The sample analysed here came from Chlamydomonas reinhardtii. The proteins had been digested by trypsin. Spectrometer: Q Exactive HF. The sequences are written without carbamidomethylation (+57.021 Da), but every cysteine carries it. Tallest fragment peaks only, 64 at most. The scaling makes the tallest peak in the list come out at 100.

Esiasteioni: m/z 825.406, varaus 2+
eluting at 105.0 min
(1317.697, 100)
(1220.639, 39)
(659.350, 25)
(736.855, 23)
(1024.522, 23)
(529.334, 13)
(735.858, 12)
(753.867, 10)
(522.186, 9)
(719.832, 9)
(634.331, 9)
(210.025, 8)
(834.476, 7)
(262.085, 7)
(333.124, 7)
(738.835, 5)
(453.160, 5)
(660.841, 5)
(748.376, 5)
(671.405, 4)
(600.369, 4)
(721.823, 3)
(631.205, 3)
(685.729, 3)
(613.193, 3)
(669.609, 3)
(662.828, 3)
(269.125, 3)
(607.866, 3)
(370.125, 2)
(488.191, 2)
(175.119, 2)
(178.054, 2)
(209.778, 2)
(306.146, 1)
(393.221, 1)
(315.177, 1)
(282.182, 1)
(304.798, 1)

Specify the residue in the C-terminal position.
Arginine, written R.

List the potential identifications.
M[Oxidation]NAPPVYLNPFTNR
Assignment confidence: 99%

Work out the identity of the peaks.
175.119 (y1), 262.085 (b2), 269.125 (b3-CH4SO), 333.124 (b3), 634.331 (y5), 659.350 (y11^2), 748.376 (y6), 1024.522 (y8), 1220.639 (y10), 1317.697 (y11)

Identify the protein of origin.
Cytochrome c oxidase subunit (COX90, Q8LK22), residues 78 to 91.

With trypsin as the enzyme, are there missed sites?
Zero missed sites.

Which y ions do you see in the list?
y1, y5, y6, y8, y10 and y11.

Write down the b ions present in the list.
b2 and b3.